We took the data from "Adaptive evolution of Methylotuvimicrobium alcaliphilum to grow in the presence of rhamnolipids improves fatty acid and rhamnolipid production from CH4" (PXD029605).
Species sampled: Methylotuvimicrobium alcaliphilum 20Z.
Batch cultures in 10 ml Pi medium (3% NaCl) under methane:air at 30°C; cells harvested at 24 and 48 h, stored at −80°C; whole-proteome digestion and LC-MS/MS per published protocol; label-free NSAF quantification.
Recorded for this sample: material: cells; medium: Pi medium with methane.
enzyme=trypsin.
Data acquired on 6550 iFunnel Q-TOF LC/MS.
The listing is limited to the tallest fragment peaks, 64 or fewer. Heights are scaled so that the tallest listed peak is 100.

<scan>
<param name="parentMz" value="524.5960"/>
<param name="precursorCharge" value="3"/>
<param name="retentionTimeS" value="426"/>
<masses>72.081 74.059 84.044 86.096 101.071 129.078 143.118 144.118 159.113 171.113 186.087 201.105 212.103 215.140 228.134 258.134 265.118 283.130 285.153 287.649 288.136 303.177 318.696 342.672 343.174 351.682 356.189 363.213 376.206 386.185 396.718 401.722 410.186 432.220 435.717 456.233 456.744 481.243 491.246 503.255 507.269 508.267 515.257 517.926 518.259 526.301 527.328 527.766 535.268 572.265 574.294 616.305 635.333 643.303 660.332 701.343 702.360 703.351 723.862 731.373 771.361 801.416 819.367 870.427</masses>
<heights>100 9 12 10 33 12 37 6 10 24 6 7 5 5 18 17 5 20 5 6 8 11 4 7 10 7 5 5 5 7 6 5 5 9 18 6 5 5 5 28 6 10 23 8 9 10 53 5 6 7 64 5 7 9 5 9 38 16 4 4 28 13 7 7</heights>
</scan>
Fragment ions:
ion	m/z
y2	303.177
y3	432.220
y4	503.255
y5	574.294
y5++	287.649
y6	702.360
y6++	351.682
y7	801.416
y13++	701.343
b2	171.113
b3	228.134
b4	356.189
b6	572.265
b7	643.303
b8	771.361
b9	870.427
y6-H2O++	342.672
y8-H2O++	456.233
a2	143.118
int GQ	186.087
int VGQ	285.153
imm(V)	72.081
imm(E-H2O)	84.044
imm(Q)	101.071
ID: AVGQSEAQVQAAEQR
How sure: 99%
Formula: C63H106N22O25
Backbone bonds with an ion: 11 of 14
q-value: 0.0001
Protein: Uncharacterized protein (MEALZ_1111, G4STY0)
Taxon: Methylotuvimicrobium alcaliphilum
Observed mass: 1570.766 Da
Residues the ladder does not order: A1-V2, S5-E6, Q14-R15